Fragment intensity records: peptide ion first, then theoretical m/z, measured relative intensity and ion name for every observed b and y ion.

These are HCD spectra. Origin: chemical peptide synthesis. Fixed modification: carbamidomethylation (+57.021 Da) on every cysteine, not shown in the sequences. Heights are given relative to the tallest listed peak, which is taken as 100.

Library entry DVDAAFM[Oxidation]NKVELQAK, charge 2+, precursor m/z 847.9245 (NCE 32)
147.113 31 y(1)
215.103 49 b(2)
218.150 57 y(2)
330.130 100 b(3)
346.208 27 y(3)
401.167 62 b(4)
459.293 36 y(4)
465.274 1 y(8)^2+
472.204 47 b(5)
504.726 2 b(9)^2+
538.792 7 y(9)^2+
588.335 34 y(5)
612.326 23 y(10)^2+
618.782 3 b(11)^2+
619.272 15 b(6)
647.845 24 y(11)^2+
675.324 2 b(12)^2+
683.363 38 y(12)^2+
687.404 28 y(6)
740.877 26 y(13)^2+
766.308 5 b(7)
774.872 3 b(14)^2+
790.411 8 y(14)^2+
815.499 18 y(7)
929.541 31 y(8)
1008.445 4 b(9)
1076.577 20 y(9)
1107.514 11 b(10)
1223.645 21 y(10)
1236.557 18 b(11)
1294.682 13 y(11)
1349.641 9 b(12)
1365.719 4 y(12)
1477.699 3 b(13)
1480.746 4 y(13)

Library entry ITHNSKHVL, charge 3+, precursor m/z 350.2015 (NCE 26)
132.102 7 y(1)
215.139 3 b(2)
231.170 16 y(2)
368.229 16 y(3)
409.717 4 b(7)^2+
417.733 41 y(7)^2+
459.251 14 b(8)^2+
468.257 100 y(8)^2+
583.356 6 y(5)
697.399 29 y(6)

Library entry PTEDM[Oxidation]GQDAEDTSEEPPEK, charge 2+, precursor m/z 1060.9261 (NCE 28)
373.208 7 y(3)
443.177 7 b(4)
470.261 100 y(4)
590.213 4 b(5)
599.304 6 y(5)
775.293 5 b(7)
815.378 5 y(7)
890.320 9 b(8)
916.426 15 y(8)
961.876 4 y(17)^2+
1031.453 12 y(9)
1160.495 7 y(10)
1205.426 5 b(11)
1231.532 14 y(11)
1346.559 11 y(12)
1651.591 12 b(15)

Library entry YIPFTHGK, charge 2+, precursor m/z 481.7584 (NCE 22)
147.113 1 y(1)
204.134 1 y(2)
277.155 36 b(2)
341.193 1 y(3)
343.685 98 y(6)^2+
374.207 1 b(3)
400.227 1 y(7)^2+
442.241 1 y(4)
589.309 2 y(5)
686.362 100 y(6)
759.382 1 b(6)
799.446 1 y(7)

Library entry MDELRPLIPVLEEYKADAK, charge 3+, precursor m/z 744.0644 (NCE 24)
147.113 10 y(1)
218.150 67 y(2)
247.075 4 b(2)
333.177 2 y(3)
348.190 2 y(6)^2+
376.117 1 b(3)
404.214 6 y(4)
412.711 2 y(7)^2+
428.223 8 b(7)^2+
477.232 6 y(8)^2+
484.765 18 b(8)^2+
532.309 4 y(5)
533.292 29 b(9)^2+
533.774 16 y(9)^2+
582.826 14 b(10)^2+
631.835 67 y(11)^2+
639.368 7 b(11)^2+
645.302 5 b(5)
695.372 11 y(6)
703.889 5 b(12)^2+
768.411 5 b(13)^2+
793.445 2 y(14)^2+
824.415 13 y(7)
849.942 2 b(14)^2+
855.439 17 b(7)
913.990 1 b(15)^2+
928.038 2 y(16)^2+
949.508 4 b(16)^2+
953.457 28 y(8)
968.523 71 b(8)
992.559 3 y(17)^2+
1007.022 100 b(17)^2+
1042.540 8 b(18)^2+
1050.073 5 y(18)^2+
1066.542 27 y(9)
1164.645 17 b(10)
1262.663 17 y(11)
1277.729 4 b(11)
1406.771 2 b(12)
1535.814 2 b(13)
1698.877 2 b(14)

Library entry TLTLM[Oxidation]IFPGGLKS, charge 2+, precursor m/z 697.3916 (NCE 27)
215.139 56 b(2)
234.145 16 y(2)
316.187 33 b(3)
347.229 2 y(3)
404.250 3 y(4)
429.271 6 b(4)
461.272 7 y(5)
483.260 23 y(9)^2+
539.802 17 y(10)^2+
558.325 100 y(6)
576.306 12 b(5)
590.326 31 y(11)^2+
646.868 4 y(12)^2+
689.390 10 b(6)
705.393 66 y(7)
818.477 60 y(8)
836.459 6 b(7)
933.511 1 b(8)
965.512 76 y(9)
990.533 1 b(9)
1047.554 2 b(10)
1078.597 30 y(10)
1160.638 5 b(11)
1179.644 51 y(11)

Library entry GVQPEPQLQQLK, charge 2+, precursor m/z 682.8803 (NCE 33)
147.113 10 y(1)
157.097 38 b(2)
260.197 6 y(2)
285.156 28 b(3)
379.232 1 y(6)^2+
382.208 1 b(4)
388.255 8 y(3)
427.758 47 y(7)^2+
492.280 1 y(8)^2+
511.251 1 b(5)
516.314 14 y(4)
540.806 14 y(9)^2+
604.835 1 y(10)^2+
629.398 18 y(5)
757.457 5 y(6)
849.446 1 b(8)
854.509 97 y(7)
983.552 8 y(8)
1080.605 100 y(9)
1105.564 1 b(10)

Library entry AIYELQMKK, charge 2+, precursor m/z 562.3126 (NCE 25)
147.113 10 y(1)
185.128 29 b(2)
275.208 4 y(2)
348.192 6 b(3)
388.720 1 y(6)^2+
406.248 5 y(3)
470.252 92 y(7)^2+
477.234 7 b(4)
526.794 16 y(8)^2+
534.307 8 y(4)
590.318 3 b(5)
647.391 20 y(5)
718.377 3 b(6)
776.433 26 y(6)
849.417 4 b(7)
939.497 100 y(7)
977.512 1 b(8)
1052.581 1 y(8)

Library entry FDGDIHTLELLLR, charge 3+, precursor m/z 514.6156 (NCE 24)
175.119 2 y(1)
201.147 1 y(3)^2+
257.689 1 y(4)^2+
263.103 25 b(2)
288.203 3 y(2)
320.124 1 b(3)
322.211 1 y(5)^2+
343.151 2 b(6)^2+
378.753 1 y(6)^2+
393.674 2 b(7)^2+
401.287 4 y(3)
429.276 1 y(7)^2+
435.151 4 b(4)
450.217 1 b(8)^2+
497.806 10 y(8)^2+
514.371 8 y(4)
548.235 1 b(5)
554.348 18 y(9)^2+
571.280 1 b(10)^2+
611.861 3 y(10)^2+
627.822 1 b(11)^2+
640.372 100 y(11)^2+
643.414 8 y(5)
684.364 1 b(12)^2+
685.294 1 b(6)
697.886 87 y(12)^2+
756.498 5 y(6)
786.342 1 b(7)
857.545 8 y(7)
899.426 1 b(8)
994.604 2 y(8)
1028.468 1 b(9)
1141.552 1 b(10)
1254.636 1 b(11)

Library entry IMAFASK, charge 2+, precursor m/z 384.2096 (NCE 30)
147.113 34 y(1)
234.145 59 y(2)
245.132 18 b(2)
305.182 50 y(3)
316.169 3 b(3)
452.250 30 y(4)
523.287 100 y(5)
654.328 81 y(6)

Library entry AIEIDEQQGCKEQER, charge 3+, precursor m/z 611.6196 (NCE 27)
175.119 2 y(1)
185.128 35 b(2)
304.162 1 y(2)
314.171 13 b(3)
345.182 1 y(5)^2+
425.198 1 y(6)^2+
427.255 1 b(4)
432.220 2 y(3)
453.709 3 y(7)^2+
517.738 2 y(8)^2+
542.282 1 b(5)
561.263 2 y(4)
581.767 5 y(9)^2+
646.288 13 y(10)^2+
671.325 1 b(6)
689.358 1 y(5)
703.802 40 y(11)^2+
760.344 45 y(12)^2+
824.865 100 y(13)^2+
829.870 1 b(14)^2+
849.388 1 y(6)
881.407 1 y(14)^2+
906.410 3 y(7)
1034.468 2 y(8)
1162.527 1 y(9)
1291.570 1 y(10)
1406.596 1 y(11)